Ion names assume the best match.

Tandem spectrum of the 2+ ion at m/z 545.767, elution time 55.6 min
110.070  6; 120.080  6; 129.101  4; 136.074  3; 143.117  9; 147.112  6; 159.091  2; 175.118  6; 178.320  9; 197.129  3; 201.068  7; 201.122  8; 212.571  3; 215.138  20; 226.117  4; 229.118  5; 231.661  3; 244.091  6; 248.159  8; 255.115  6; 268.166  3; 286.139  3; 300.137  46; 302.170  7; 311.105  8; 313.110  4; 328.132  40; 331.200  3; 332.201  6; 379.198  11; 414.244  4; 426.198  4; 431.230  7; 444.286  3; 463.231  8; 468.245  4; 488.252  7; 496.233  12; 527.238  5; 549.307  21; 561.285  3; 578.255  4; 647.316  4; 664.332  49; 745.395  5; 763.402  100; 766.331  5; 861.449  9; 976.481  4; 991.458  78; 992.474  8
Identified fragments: 147.11: y(1), 248.16: y(2), 379.20: y(3), 549.31: y(5), 664.33: y(6), 763.40: y(7), 991.46: y(8), 496.23: y(8)++, 328.13: b(2), 129.10: y(1)-H2O, 745.40: y(7)-H2O, 300.14: a(2), 286.14: int DGL
Best candidate: VC[Nethylmaleimide]VDGLMTK
Confidence: 99%
PTMs: N-ethylmaleimide on C2; Monoisotopic mass: 1089.5199 Da; Explained intensity: 64%; Bond coverage: 7 of 8; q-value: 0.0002; Observed mass: 1089.519 Da; Residues the ladder does not order: G5-L6

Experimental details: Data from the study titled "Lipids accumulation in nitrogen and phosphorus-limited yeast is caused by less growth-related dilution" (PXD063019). The study's record names Yarrowia lipolytica and Rhodotorula toruloides. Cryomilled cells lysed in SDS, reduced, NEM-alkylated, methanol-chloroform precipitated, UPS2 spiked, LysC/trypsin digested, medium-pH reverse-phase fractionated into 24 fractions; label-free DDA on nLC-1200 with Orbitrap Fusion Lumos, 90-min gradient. The sample: strain: IFO0880; material: cells; method: label-free data-dependent acquisition, Orbitrap Fusion Lumos. The protease used was trypsin. Ion dissociation was performed by HCD.